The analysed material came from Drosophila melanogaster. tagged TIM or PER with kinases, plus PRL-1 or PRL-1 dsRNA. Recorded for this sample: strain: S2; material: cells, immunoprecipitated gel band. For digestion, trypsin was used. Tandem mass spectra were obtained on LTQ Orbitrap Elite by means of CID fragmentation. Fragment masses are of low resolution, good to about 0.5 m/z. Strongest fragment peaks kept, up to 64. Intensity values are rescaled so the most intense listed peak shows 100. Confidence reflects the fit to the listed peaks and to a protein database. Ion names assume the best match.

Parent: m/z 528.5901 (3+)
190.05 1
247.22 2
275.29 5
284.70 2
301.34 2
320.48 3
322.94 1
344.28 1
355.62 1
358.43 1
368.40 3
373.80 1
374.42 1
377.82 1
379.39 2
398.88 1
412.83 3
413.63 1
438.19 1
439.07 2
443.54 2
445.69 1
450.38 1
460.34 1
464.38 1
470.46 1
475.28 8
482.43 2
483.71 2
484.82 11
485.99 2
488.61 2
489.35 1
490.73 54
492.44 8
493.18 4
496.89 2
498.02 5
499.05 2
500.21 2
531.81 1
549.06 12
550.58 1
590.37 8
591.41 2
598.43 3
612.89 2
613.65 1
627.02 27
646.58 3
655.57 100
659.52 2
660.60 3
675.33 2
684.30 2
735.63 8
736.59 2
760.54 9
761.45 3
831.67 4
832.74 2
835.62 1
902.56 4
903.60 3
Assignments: b3 275.29 | y5 475.28 | y16-H2O^3 484.82 | y16^3 490.73 | b12^2 498.02 | y12^2 549.06 | y6 590.37 | y6+i 591.41 | y13^2 598.43 | y14^2 627.02 | y15^2 655.57 | y16^2 735.63 | y8 760.54 | y8+i 761.45 | y9 831.67 | y9+i 832.74 | y10 902.56 | y10+i 903.60
Best candidate: GGC[+57.0215]GGVGHAAGLDSGLAK
Reliability: 99%
Precursor mass error: -2.3 ppm; Explained intensity: 75%; Bonds covered: 10 of 17; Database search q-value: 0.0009; Source protein: Period circadian protein (per, P07663); Peptide ends: one end was not made by the enzyme; Residues the ladder does not order: G7-H8, G11-L12, S14-K18